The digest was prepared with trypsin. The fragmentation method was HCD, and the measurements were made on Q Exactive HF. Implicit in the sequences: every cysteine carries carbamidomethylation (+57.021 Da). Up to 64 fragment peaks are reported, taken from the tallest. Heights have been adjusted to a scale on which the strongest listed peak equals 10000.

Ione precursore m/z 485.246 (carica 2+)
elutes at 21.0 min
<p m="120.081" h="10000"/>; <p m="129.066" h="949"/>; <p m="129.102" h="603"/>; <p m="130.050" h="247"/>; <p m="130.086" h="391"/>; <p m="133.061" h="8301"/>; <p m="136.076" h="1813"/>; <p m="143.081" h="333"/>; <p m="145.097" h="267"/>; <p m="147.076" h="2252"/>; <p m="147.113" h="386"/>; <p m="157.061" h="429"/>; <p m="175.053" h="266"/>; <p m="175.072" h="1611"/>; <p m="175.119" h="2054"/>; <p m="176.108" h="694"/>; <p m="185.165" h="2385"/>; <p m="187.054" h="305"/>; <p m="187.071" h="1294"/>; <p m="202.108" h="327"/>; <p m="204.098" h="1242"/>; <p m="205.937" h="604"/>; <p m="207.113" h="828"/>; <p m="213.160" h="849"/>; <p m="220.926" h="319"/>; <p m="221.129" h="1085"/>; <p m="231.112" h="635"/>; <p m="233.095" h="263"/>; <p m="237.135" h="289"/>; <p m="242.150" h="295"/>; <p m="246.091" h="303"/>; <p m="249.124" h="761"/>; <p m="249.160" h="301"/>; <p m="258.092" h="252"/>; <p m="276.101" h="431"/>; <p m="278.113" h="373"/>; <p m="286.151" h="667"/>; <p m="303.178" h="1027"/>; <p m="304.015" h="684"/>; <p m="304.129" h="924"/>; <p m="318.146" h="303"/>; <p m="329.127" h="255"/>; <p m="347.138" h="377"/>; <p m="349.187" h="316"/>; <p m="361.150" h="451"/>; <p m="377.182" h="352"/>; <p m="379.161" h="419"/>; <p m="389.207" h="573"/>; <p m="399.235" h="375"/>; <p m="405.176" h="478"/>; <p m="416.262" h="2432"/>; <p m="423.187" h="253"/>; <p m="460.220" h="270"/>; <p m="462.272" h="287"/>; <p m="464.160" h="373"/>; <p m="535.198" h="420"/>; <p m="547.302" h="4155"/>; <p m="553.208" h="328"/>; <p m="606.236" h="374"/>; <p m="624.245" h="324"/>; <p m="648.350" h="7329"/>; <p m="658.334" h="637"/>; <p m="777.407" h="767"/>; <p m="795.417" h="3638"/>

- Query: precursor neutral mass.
  Take the m/z, subtract 1.00728, multiply what remains by 2, and you get 968.477 Da.

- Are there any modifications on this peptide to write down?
  No, none to report.

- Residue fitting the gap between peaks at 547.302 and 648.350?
  The separation is 101.048, consistent with threonine (T) at residue mass 101.048.

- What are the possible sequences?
  SSFTMLQR
Est. probability: 99%

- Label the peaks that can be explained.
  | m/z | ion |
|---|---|
| 120.081 | imm(F) |
| 147.076 | a2 |
| 157.061 | b2-H2O |
| 175.072 | b2 |
| 175.119 | y1 |
| 221.129 | int. FT-CO |
| 231.112 | int. FT-H2O |
| 233.095 | int. TM |
| 242.150 | int. LQ |
| 249.124 | int. FT |
| 286.151 | y2-NH3 |
| 303.178 | y2 |
| 304.129 | b3-H2O |
| 389.207 | y6-H2O^2+ |
| 399.235 | y3-NH3 |
| 405.176 | b4-H2O |
| 416.262 | y3 |
| 423.187 | b4 |
| 547.302 | y4 |
| 648.350 | y5 |
| 777.407 | y6-H2O |
| 795.417 | y6 |

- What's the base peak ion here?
  The annotation at m/z 120.081 is imm(F), which stands for the immonium ion of phenylalanine.

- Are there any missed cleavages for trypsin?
  No.

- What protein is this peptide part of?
  Zinc finger protein 840 (ZNF840P, A6NDX5), residues 192 to 199.